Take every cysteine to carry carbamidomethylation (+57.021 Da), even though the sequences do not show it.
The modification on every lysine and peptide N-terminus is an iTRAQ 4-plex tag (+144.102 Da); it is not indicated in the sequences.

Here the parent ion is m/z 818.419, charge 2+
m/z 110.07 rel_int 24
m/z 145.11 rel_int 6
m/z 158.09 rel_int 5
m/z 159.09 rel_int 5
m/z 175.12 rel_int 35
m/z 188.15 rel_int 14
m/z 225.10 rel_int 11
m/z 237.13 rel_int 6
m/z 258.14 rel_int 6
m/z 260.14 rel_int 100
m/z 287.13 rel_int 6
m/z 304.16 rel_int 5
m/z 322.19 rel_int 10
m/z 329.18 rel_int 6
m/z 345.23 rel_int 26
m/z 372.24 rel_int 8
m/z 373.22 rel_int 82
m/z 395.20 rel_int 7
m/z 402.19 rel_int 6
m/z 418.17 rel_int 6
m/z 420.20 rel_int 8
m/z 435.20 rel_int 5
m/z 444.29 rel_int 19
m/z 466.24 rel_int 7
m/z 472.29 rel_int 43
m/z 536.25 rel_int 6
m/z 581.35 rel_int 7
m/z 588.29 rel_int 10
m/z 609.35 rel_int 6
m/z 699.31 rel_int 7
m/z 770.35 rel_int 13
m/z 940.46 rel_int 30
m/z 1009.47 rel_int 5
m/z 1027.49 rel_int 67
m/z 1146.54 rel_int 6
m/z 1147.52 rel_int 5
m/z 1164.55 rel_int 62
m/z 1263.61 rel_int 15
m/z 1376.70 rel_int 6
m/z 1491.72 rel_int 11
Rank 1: DIVHSGLAYTMER
Probability correct: 99%
Other possibilities: n/a
Modified residues: only the fixed ones | Formula: C68[13C]3H114N19[15N]O22S | Matched intensity: 89% | Bond coverage: 11 of 12 | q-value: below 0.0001 | Protein match: Glutamate dehydrogenase 1, mitochondrial (Glud1, P26443) | Residues: 504-516 | Species: Mus musculus | Neutral mass: 1634.823 Da
Fragment annotation:
* 260.14 = b1
* 373.22 = b2
* 1027.49 = y9
* 1164.55 = y10
* 472.29 = b3
* 175.12 = y1
* 940.46 = y8
* 345.23 = a2
* 110.07 = imm(H)
* 444.29 = a3
* 1263.61 = y11
* 770.35 = y6
* 225.10 = int. HS
* 395.20 = int. HSGL
* 581.35 = a4
* 699.31 = y5
* 258.14 = int. SGL
* 536.25 = y4
* 329.18 = int. SGLA
* 609.35 = b4
* 1376.70 = y12
* 145.11 = intact tag
* 1146.54 = y10-18
* 287.13 = y2-17
* 237.13 = int. VH
* 418.17 = y3-17
* 435.20 = y3
* 158.09 = y1-17
* 1147.52 = y10-17
* 1009.47 = y9-18
* 304.16 = y2

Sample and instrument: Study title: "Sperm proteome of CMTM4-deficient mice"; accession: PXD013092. Source species: Mus musculus. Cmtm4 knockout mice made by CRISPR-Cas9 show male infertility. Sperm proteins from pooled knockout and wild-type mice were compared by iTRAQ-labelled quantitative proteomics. The enzyme used for digestion was trypsin. These spectra were measured on Q Exactive.